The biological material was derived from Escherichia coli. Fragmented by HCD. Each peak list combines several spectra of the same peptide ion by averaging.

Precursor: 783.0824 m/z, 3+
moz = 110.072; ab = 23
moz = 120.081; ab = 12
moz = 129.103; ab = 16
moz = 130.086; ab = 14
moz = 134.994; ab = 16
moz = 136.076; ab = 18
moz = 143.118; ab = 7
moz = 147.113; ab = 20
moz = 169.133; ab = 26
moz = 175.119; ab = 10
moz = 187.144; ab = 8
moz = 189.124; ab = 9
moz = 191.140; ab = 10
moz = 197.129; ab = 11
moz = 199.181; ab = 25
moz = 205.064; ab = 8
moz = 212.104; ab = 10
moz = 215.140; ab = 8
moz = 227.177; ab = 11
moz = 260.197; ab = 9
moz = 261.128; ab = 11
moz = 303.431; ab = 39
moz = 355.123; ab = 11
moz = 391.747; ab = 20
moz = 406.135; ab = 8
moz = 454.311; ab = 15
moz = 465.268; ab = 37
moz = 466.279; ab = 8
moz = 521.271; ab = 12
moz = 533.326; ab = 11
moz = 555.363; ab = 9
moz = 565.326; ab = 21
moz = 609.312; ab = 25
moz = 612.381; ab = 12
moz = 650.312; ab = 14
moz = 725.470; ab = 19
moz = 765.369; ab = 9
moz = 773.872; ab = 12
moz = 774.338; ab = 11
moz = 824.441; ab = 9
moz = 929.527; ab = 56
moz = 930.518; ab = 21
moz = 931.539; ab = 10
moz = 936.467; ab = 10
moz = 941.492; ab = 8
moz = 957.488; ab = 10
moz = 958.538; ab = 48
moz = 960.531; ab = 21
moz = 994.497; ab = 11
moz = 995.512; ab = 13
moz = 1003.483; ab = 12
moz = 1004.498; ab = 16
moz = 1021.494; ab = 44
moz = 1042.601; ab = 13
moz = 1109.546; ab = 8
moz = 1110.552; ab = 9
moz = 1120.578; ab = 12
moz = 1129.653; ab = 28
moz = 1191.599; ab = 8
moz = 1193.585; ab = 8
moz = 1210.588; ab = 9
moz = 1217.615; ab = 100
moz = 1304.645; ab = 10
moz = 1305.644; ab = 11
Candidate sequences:
1) RVVVTGLGM(ox)LSPVGN(deam)TVESTWK, 0.99
Modified residues: oxidation on M9 and deamidation on N15
Molecular formula: C103H171N27O33S
Explained intensity: 33%
Backbone bonds with an ion: 12 of 21
Organism: Escherichia coli
Stretches of unproven order: R1-V4, P12-V17, T20-W21
Peak labels:
ion	m/z
b9	929.527
b9++	465.268
b11	1129.653
b11++	565.326
b9 13C	930.518
y1	147.113
b8++	391.747
b7	725.470
y1-H2O	129.103
b4	454.311
y1-NH3	130.086
y5	650.312
b10	1042.601
b6	612.381
y4	521.271
b2-NH3++	120.081
y12	1305.644
b19++	957.488
b5	555.363